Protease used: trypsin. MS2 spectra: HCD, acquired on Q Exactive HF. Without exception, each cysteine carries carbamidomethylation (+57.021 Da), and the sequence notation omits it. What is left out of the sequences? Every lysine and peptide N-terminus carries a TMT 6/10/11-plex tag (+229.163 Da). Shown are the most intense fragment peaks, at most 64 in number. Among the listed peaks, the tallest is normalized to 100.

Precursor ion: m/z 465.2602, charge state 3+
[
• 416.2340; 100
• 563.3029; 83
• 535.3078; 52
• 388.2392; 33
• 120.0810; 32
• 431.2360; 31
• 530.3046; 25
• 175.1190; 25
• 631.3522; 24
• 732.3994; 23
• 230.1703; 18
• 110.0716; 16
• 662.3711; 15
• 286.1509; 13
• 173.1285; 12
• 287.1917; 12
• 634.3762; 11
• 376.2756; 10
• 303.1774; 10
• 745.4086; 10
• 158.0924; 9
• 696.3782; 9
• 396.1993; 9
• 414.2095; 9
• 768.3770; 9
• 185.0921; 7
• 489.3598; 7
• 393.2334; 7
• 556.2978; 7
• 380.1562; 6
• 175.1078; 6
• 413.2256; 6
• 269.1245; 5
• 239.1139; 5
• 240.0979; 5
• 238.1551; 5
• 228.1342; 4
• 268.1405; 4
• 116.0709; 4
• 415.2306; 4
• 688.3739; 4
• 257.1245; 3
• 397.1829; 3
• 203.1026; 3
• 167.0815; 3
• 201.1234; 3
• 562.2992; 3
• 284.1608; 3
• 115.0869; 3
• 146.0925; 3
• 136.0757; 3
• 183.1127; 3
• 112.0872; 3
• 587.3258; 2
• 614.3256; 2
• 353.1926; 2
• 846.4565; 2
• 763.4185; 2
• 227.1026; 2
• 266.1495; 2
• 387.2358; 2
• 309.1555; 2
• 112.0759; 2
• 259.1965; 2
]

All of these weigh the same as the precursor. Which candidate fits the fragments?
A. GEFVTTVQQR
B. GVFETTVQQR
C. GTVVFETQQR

A: GEFVTTVQQR.

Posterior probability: 99%
Interpreted peaks:
ion	m/z
y1	175.1190
y2	303.1774
y3	431.2360
y4	530.3046
y5	631.3522
y6	732.3994
b1	287.1917
b2	416.2340
b3	563.3029
b4	662.3711
b5	763.4185
y1-NH3	158.0924
y2-NH3	286.1509
y3-H2O	413.2256
y3-NH3	414.2095
y5-NH3	614.3256
b5-H2O	745.4086
b6-H2O	846.4565
a1	259.1965
a2	388.2392
a3	535.3078
a4	634.3762
internal-VT-CO	173.1285
internal-TT-CO	175.1078
internal-VT-H2O	183.1127
internal-TT-H2O	185.0921
internal-VT	201.1234
internal-TT	203.1026
internal-VQ	228.1342
internal-QQ	257.1245
immonium R-NH3	112.0872
immonium F	120.0810
whole tag	230.1703